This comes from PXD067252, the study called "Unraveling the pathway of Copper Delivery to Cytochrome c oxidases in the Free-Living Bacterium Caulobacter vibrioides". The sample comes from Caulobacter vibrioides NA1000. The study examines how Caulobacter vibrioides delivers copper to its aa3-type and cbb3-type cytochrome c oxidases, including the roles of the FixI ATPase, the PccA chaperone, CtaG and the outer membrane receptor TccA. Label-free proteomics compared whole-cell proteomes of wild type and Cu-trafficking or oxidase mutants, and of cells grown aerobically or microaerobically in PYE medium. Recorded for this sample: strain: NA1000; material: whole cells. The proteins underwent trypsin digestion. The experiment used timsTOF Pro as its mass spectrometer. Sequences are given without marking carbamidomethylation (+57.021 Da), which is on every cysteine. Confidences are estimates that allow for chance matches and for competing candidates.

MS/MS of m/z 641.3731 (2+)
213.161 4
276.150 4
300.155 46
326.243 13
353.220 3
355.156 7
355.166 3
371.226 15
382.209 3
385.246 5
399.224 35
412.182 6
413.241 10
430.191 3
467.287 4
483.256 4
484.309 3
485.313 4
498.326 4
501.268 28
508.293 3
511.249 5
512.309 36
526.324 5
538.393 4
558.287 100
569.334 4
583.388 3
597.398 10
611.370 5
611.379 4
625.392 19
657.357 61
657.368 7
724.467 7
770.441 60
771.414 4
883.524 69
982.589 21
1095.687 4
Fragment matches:
  213.161 internal IV
  276.150 y2
  300.155 b3
  326.243 internal IVI
  371.226 a4
  399.224 b4
  483.256 y5-H2O
  501.268 y5
  512.309 b5
  558.287 y6
  597.398 a6
  625.392 b6
  657.357 y7
  724.467 b7
  770.441 y8
  883.524 y9
  982.589 y10
  1095.687 y11
Best match: GEIVILVGPGAEK [99%]
Modified residues: none; Chemical formula: C58H100N14O18; Calculated monoisotopic mass: 1280.7340 Da; Precursor mass error: -1.8 ppm; Explained intensity: 85%; Source protein: Ribosomal RNA small subunit methyltransferase I (rsmI, A0A0H3C5A7); Location: 229-241; Organism: Caulobacter vibrioides; Order taken from the database: G1-E2, P9-A11, E12-K13